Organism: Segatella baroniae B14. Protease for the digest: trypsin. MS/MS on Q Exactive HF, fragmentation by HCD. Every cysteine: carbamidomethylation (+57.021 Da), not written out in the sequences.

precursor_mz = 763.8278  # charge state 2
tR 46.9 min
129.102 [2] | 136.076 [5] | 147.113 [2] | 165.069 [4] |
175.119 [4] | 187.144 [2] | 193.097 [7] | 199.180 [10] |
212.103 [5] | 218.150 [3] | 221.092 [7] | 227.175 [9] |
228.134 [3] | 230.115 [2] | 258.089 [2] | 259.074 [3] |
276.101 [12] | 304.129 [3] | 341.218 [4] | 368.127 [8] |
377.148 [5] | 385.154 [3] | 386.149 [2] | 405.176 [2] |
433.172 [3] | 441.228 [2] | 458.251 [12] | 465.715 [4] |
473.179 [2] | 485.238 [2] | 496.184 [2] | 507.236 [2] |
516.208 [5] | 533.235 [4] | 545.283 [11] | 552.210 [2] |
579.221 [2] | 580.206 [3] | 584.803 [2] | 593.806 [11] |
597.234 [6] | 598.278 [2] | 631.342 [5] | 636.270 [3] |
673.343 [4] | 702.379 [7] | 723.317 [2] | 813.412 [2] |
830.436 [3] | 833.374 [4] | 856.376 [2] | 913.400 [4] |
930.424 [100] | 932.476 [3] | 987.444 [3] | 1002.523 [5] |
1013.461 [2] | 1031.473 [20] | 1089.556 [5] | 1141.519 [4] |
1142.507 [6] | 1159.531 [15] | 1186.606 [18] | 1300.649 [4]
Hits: {"GYM[Oxidation]QTPCQSPWR": "99%"}
Formula: C65H95N19O20S2
Precursor error: -2.1 ppm
Explained intensity: 67%
Bond coverage: 9 of 11
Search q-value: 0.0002
Protein match: Alpha-glucosidase (susB, D8DXY7)
Species: Segatella baroniae
Precursor neutral mass: 1525.641 Da
Peak assignments: y1+ = 175.119 | y3+ = 458.251 | y4+ = 545.283 | y5+ = 673.343 | y6+ = 833.374 | y7+ = 930.424 | y7++ = 465.715 | y8+ = 1031.473 | y9+ = 1159.531 | b2+ = 221.092 | b3+ = 368.127 | b4+ = 496.184 | b5+ = 597.234 | y3-NH3+ = 441.228 | y7-NH3+ = 913.400 | y8-H2O+ = 1013.461 | y8-H2O++ = 507.236 | y9-H2O+ = 1141.519 | y9-NH3+ = 1142.507 | b3-CH4SO+ = 304.129 | b5-CH4SO+ = 533.235 | b5-H2O+ = 579.221 | b5-NH3+ = 580.206 | a2+ = 193.097 | internal QT-H2O = 212.103 | internal QT = 230.115 | internal PC = 258.089 | internal M[Oxidation]Q = 276.101 | internal M[Oxidation]QT = 377.148 | internal PCQ = 386.149 | internal PCQS = 473.179 | immonium Y = 136.076
Looks chimeric with: ILNPSATQAGNEIAK/2 at m/z 763.91, with y1+ = 147.113 | y2+ = 218.150 | b2+ = 227.175 | b3+ = 341.218 | y6+ = 631.342 | y7+ = 702.379 | y8+ = 830.436 | y10+ = 1002.523 | y11+ = 1089.556 | y12+ = 1186.606 | y13+ = 1300.649